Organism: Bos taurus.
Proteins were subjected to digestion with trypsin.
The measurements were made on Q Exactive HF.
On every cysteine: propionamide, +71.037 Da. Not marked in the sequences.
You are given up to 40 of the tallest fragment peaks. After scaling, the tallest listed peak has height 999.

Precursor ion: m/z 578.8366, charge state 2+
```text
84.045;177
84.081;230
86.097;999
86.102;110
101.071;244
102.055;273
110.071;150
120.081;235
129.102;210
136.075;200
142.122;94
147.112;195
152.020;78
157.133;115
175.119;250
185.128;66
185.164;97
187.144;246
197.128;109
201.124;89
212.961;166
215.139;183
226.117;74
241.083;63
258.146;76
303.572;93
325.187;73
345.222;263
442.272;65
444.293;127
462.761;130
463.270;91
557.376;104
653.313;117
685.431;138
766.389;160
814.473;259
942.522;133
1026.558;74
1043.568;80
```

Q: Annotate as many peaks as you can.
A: y1 +R 175.119, y3 +GI 345.222, y4 +V 444.293, y5 +L 557.376, y6 +Q 685.431, y7 +E 814.473, y8 +Q 942.522, y9 +T 1043.568, b2 +LT 215.139, y8-H2O^2 462.761, y9-NH3 1026.558, b2-H2O 197.128, b3-H2O 325.187, a2 187.144, imm E-H2O 84.045, imm L/I 86.097, imm Q 101.071, imm E 102.055

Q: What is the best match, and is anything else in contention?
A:
1. LTQEQLVGIR - 99%

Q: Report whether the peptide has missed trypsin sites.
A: No, none.

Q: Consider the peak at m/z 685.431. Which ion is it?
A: m/z 685.431 represents y6, namely the last 6 residues (QLVGIR), charge 1+.